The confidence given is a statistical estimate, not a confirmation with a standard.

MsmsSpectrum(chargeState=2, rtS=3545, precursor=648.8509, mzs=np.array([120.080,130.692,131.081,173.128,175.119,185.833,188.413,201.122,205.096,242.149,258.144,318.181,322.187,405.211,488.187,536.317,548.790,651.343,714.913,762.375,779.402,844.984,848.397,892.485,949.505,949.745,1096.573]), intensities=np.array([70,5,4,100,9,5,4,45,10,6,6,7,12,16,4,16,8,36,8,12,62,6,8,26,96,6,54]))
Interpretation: SLFGLQDTIFR
Reliability: 0.99
Elemental formula: C60H93N15O17
Error: -0.1 ppm
Cleavages seen: 8 of 10
Protein match: FANCD2 (fcd-2, Q9U2H4)
Residues: 155-165
Residues the ladder does not order: S1-L2, T8-I9
Fragment matches: 120.08 imm F, 173.13 a2, 175.12 y1, 201.12 b2, 205.10 int FG, 242.15 int LQ, 318.18 int LFG, 322.19 y2, 405.21 b4, 536.32 y4, 548.79 y9(2+), 651.34 y5, 762.38 y6-NH3, 779.40 y6, 892.49 y7, 949.51 y8, 1096.57 y9

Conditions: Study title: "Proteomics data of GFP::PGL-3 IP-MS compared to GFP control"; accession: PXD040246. The sample material stems from Caenorhabditis elegans. Sample conditions: material: embryos; treatment: heat stress (26 °C); extract: GFP-Trap immunoprecipitation. Cleaved with trypsin. How were the spectra acquired? On Orbitrap Exploris 480, using HCD.